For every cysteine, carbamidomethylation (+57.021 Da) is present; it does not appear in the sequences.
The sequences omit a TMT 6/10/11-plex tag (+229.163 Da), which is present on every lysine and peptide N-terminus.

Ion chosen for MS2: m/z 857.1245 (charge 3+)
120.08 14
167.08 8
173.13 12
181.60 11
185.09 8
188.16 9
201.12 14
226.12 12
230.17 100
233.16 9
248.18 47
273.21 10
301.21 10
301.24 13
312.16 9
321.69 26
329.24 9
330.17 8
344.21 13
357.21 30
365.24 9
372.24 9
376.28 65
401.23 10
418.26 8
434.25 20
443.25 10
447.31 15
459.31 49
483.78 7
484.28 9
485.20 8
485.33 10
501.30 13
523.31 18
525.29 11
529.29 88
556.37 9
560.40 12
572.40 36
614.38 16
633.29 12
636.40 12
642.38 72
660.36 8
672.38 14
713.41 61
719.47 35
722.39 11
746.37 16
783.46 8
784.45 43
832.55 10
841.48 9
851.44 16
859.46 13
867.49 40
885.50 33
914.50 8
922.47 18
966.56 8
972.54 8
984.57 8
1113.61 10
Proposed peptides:
1) NGQLAATVETAGDSELFLM[Oxidation]K [99%]
PTMs: oxidation on M19; Precursor error: +0.2 ppm; Share of listed intensity explained: 65%; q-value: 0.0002; Residues the ladder does not order: T10-L16
Ion assignments: 376.28 -> y1; 523.31 -> y2; 636.40 -> y3; 783.46 -> y4; 344.21 -> b1; 401.23 -> b2; 529.29 -> b3; 642.38 -> b4; 713.41 -> b5; 784.45 -> b6; 885.50 -> b7; 984.57 -> b8; 1113.61 -> b9; 459.31 -> y2-CH4SO; 572.40 -> y3-CH4SO; 719.47 -> y4-CH4SO; 832.55 -> y5-CH4SO; 867.49 -> b7-H2O; 966.56 -> b8-H2O; 501.30 -> a3; 614.38 -> a4; 173.13 -> int. TV-CO; 201.12 -> int. TV; 312.16 -> int. TVE-H2O; 330.17 -> int. TVE; 357.21 -> int. LAAT; 120.08 -> immonium F; 230.17 -> cleaved tag

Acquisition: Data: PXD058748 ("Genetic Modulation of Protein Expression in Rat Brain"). The biological source of the sample is Rattus norvegicus. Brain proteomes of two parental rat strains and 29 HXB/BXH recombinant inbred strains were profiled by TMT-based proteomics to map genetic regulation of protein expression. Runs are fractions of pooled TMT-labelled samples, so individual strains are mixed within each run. Conditions of this sample: material: whole brain. Proteolysis: trypsin. Setup: Orbitrap Fusion, HCD.